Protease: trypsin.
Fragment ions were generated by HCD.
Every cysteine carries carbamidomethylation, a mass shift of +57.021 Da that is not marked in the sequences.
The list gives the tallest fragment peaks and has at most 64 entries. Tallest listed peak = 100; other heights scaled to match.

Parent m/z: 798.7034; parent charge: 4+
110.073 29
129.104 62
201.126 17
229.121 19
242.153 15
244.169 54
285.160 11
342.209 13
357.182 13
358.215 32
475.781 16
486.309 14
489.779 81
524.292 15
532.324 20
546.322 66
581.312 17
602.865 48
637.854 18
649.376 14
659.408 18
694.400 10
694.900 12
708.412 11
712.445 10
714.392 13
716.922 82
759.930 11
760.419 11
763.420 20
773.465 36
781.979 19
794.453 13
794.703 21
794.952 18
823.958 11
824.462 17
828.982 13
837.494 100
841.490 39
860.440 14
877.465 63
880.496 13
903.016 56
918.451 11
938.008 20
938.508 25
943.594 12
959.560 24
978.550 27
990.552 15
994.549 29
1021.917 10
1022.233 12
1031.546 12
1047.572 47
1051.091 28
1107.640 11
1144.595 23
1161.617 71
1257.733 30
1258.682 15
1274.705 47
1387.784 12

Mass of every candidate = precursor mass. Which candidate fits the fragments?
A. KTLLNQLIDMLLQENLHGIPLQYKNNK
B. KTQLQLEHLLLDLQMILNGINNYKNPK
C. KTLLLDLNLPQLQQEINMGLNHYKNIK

B. Matched fragment ions of the b and y series: 0 for A, 32 for B and 0 for C.

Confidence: 99%
Labelled peaks:
- 244.169: y2
- 486.309: y4
- 649.376: y5
- 763.420: y6
- 877.465: y7
- 990.552: y8
- 1047.572: y9
- 524.292: y9^2+
- 1161.617: y10
- 581.312: y10^2+
- 1274.705: y11
- 637.854: y11^2+
- 1387.784: y12
- 694.400: y12^2+
- 880.496: y15^2+
- 938.008: y16^2+
- 994.549: y17^2+
- 1051.091: y18^2+
- 1107.640: y19^2+
- 1021.917: y26^3+
- 358.215: b3
- 712.445: b6
- 841.490: b7
- 978.550: b8
- 489.779: b8^2+
- 546.322: b9^2+
- 602.865: b10^2+
- 659.408: b11^2+
- 716.922: b12^2+
- 773.465: b13^2+
- 837.494: b14^2+
- 903.016: b15^2+
- 959.560: b16^2+
- 129.104: y1-H2O
- 860.440: y7-NH3
- 1144.595: y10-NH3
- 824.462: b7-NH3
- 708.412: b12-NH3^2+
- 828.982: b14-NH3^2+
- 794.453: parent-NH3^4+
- 201.126: internal LD-CO
- 229.121: internal LD
- 242.153: internal QL
- 285.160: internal LNG
- 342.209: internal LLD
- 357.182: internal DLQ
- 110.073: imm(H)
- 694.900: y12^2+ isotope
- 794.703: parent-NH3^4+ isotope
- 794.952: parent-NH3^4+ 2nd isotope
- 938.508: y16^2+ isotope